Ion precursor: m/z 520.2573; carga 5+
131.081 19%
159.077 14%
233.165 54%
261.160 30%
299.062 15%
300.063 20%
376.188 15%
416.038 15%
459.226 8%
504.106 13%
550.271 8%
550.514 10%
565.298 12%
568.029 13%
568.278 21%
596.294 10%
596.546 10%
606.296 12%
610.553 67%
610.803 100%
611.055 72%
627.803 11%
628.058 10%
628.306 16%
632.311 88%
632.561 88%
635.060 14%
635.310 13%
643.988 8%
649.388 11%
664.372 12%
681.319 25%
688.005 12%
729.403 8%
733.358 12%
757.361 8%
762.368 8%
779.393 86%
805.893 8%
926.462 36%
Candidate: ASGLAHMIATMRPDIDHVDEYVR
ID confidence: 0.90
Could also be: none in contention
PTMs: none | Calculated monoisotopic mass: 2596.2526 Da | Mass error: -1.0 ppm | Share of listed intensity explained: 10% | Species: Schizosaccharomyces pombe | Neutral mass: 2596.250 Da | Residues the ladder does not order: A1-S2, G3-A5, H6-M7, A9-D16, H17-V18, D19-R23
Annotation:
681.32: y5
459.23: y7^2
606.30: y15^3
643.99: y16^3
733.36: y18^3
159.08: b2
131.08: a2
Likely co-fragmented peptide: IFDVAAFEK (2+, m/z 520.28): b2 261.16, b3 376.19, y5 565.30, y7 779.39, y8 926.46

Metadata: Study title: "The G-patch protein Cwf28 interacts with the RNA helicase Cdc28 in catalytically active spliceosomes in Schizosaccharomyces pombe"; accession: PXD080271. Species sampled: Schizosaccharomyces pombe. Conditions of this sample: strain: h- cwf28-TAP::KanMX4; genotype: Cwf28 C-terminally TAP-tagged; material: tandem affinity purification eluate from cells; treatment: bait: Cwf28-TAP; medium: YE + 5S, 32 °C; extract: tandem affinity purification, tryptic digest. The peptides result from digestion with trypsin. MS/MS on LTQ Orbitrap Elite, fragmentation by HCD.